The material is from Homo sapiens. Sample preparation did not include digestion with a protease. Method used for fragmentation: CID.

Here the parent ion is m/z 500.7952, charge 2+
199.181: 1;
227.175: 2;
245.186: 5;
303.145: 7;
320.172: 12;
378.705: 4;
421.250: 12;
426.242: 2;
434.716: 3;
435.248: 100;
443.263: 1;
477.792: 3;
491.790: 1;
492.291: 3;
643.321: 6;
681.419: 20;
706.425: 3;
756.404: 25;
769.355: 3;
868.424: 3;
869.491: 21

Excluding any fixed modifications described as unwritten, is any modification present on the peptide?
Modifications to report: none.

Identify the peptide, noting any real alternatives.
* YRPPELLL (confidence 99%)

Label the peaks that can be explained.
245.186 y2, 681.419 y6, 320.172 b2, 643.321 b5, 756.404 b6, 378.705 b6++, 869.491 b7, 435.248 b7++, 227.175 y2-H2O, 303.145 b2-NH3, 426.242 b7-H2O++, 491.790 precursor-H2O++

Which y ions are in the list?
y2 and y6.

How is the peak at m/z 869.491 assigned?
What appears at m/z 869.491 is b7, namely the first 7 residues (YRPPELL), charge 1+.

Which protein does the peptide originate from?
Cyclin-dependent kinase 9 (CDK9, P50750), residues 194 to 201 (other genes whose proteins hold it: 2).